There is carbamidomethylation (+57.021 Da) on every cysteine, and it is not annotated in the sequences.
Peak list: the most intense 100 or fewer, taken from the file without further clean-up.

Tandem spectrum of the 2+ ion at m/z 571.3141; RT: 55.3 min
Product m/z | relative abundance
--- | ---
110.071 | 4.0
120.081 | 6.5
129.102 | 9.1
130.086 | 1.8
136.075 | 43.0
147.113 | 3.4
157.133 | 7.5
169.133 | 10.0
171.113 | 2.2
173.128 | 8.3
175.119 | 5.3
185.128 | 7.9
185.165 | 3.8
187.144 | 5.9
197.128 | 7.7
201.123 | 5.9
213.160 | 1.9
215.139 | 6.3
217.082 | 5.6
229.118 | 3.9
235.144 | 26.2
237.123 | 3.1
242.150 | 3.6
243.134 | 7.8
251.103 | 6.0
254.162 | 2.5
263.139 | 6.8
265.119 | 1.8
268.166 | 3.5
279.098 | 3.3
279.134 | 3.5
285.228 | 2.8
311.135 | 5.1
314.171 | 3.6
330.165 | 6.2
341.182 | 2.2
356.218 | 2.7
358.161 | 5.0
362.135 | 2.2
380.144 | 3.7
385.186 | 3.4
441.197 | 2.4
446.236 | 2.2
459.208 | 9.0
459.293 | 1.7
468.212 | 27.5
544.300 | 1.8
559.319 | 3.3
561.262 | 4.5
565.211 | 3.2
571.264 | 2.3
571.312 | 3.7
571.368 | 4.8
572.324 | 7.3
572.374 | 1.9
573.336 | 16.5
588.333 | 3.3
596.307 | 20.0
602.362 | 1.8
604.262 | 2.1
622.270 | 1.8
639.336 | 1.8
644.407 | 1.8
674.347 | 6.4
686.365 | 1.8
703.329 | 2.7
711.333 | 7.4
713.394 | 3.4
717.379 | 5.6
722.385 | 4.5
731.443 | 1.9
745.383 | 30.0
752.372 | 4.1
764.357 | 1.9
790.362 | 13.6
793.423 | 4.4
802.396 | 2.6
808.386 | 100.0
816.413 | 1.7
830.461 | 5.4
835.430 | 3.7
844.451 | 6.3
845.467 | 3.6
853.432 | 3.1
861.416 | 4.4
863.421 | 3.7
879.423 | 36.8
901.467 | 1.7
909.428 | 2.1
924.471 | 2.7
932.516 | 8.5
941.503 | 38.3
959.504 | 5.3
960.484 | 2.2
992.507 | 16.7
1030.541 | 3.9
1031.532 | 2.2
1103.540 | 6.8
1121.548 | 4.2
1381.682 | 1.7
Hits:
#1 SIPVALDEAAR (99%)
Calculated mass: 1140.6139 Da
Share of listed intensity explained: 15%
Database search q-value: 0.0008
Observed mass: 1140.614 Da
Stretches of unproven order: S1-I2, E8-A10
Assigned peaks:
m/z 173.13: a2
m/z 175.12: y1
m/z 201.12: b2
m/z 446.24: y4
m/z 561.26: y5
m/z 571.31: precursor(2+)
m/z 674.35: y6
m/z 745.38: y7
m/z 844.45: y8
m/z 924.47: y9-17
m/z 941.50: y9

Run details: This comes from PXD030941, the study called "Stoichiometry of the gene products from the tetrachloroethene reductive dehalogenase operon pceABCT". Digestion of the proteins employed trypsin. The peptides were measured on Orbitrap Exploris 480.